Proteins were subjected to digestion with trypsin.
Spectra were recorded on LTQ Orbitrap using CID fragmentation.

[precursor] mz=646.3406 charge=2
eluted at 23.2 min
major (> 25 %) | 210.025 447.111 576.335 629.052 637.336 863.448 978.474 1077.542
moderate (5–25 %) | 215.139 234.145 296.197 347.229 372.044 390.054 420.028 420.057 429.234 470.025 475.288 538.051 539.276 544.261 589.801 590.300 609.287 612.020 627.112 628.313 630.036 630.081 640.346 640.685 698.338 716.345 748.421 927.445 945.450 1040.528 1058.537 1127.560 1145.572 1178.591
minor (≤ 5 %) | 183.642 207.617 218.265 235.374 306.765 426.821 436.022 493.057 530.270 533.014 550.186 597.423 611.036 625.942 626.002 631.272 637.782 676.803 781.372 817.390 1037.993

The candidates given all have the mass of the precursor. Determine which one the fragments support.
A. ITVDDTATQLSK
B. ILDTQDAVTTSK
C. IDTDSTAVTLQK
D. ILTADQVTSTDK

ITVDDTATQLSK, candidate A. Series b and y, matched ions: 19 for A, 5 for B, 3 for C and 3 for D.

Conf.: 99%
Marked peaks: 234.145 -> y_2, 347.229 -> y_3, 475.288 -> y_4, 576.335 -> y_5, 748.421 -> y_7, 863.448 -> y_8, 978.474 -> y_9, 1077.542 -> y_10, 539.276 -> y_10 2+, 1178.591 -> y_11, 589.801 -> y_11 2+, 215.139 -> b_2, 429.234 -> b_4, 544.261 -> b_5, 716.345 -> b_7, 817.390 -> b_8, 945.450 -> b_9, 1058.537 -> b_10, 1145.572 -> b_11, 530.270 -> y_10-H2O 2+, 296.197 -> b_3-H2O, 698.338 -> b_7-H2O, 927.445 -> b_9-H2O, 1040.528 -> b_10-H2O, 1127.560 -> b_11-H2O, 637.336 -> prec-H2O 2+, 590.300 -> y_11 2+ isotope